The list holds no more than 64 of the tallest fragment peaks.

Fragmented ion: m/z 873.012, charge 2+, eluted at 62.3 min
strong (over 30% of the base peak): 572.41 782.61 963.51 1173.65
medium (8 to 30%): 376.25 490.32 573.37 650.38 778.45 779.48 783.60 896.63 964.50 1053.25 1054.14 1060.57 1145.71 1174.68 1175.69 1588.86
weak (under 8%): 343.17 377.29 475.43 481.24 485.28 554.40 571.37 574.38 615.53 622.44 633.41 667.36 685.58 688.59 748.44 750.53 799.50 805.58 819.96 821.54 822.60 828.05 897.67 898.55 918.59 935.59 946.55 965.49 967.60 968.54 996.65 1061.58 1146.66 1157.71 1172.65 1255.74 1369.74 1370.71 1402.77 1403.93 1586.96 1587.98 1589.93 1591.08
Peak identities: 343.17 b1 | 376.25 y1 | 377.29 y1 iso1 | 475.43 y2 | 490.32 b2 | 554.40 y3-H2O | 572.41 y3 | 573.37 y3 iso1 | 622.44 a3 | 650.38 b3 | 685.58 y4 | 750.53 a4 | 778.45 b4 | 779.48 b4 iso1 | 782.61 y5 | 783.60 y5 iso1 | 821.54 a5 | 896.63 y6 | 897.67 y6 iso1 | 935.59 a6 | 946.55 b6-NH3 | 963.51 b6 | 964.50 b6 iso1 | 967.60 y7 | 968.54 y7 iso1 | 1060.57 b7 | 1061.58 b7 iso1 | 1145.71 a8 | 1173.65 b8 | 1174.68 b8 iso1 | 1255.74 y9 | 1369.74 b10 | 1370.71 b10 iso1 | 1402.77 y10 | 1403.93 y10 iso1
ID: [+229.1629]-LFC[+57.0215]QANPIPVK[+229.1629] - 99%
Modified residues: a TMT 6/10/11-plex tag on the N-terminus, carbamidomethylation on C3 and a TMT 6/10/11-plex tag on K11 | Elemental formula: C75[13C]8H135N17[15N]2O19S | Theoretical neutral mass: 1744.0111 Da | Intensity explained: 78% | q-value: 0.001 | Protein's organism: Pelagomonas calceolata | Neutral mass: 1744.009 Da | Stretches of unproven order: none

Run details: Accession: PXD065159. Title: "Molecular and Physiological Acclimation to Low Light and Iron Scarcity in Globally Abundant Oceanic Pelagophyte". In terms of species, the sample is from Pelagomonas calceolata. Recorded for this sample: strain: CCMP1756; material: cells; medium: Aquil synthetic seawater; mixed conditions: iron replete, deplete and resupply at high and low light, day and night, plus pooled reference; fraction: 10. The proteins had been digested by trypsin. Instrument and fragmentation method: LTQ Orbitrap Velos, CID. Fragments were measured at unit resolution, so match them within 0.5 m/z.